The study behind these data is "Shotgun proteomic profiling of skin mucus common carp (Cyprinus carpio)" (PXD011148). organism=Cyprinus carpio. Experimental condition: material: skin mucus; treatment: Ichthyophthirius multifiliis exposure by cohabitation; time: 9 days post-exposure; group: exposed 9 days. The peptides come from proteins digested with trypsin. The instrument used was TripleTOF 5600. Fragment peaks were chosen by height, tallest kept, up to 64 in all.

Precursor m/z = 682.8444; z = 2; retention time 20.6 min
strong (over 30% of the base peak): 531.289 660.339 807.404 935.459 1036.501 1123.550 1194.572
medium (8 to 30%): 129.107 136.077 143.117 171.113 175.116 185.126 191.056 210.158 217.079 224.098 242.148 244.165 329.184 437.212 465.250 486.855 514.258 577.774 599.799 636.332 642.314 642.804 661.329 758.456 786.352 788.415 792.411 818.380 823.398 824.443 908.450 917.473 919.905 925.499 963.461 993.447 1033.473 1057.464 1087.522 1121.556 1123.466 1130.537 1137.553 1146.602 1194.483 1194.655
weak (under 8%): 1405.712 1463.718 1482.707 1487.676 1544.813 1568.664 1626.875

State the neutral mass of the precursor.
1363.674 Da, where the mass equals 2 times (m/z − 1.00728).

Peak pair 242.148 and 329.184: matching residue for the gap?
The separation is 87.036, consistent with serine (S) at residue mass 87.032.

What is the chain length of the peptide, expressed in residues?
Peptide length = 13 residues.

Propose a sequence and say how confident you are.
AVASTQFEPTSAR
Probability: 99%

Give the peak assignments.
143.117: a2
171.113: b2
175.116: y1
242.148: b3
329.184: b4
514.258: y5-NH3
531.289: y5
642.314: y6-H2O
660.339: y6
807.404: y7
935.459: y8
1036.501: y9
1123.550: y10
1194.572: y11

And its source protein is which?
Aminopeptidase (LOC109079664, A0A8C2K900), residues 165 to 177 (shared; other genes: 16).

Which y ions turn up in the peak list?
y1, y5, y6, y7, y8, y9, y10 and y11.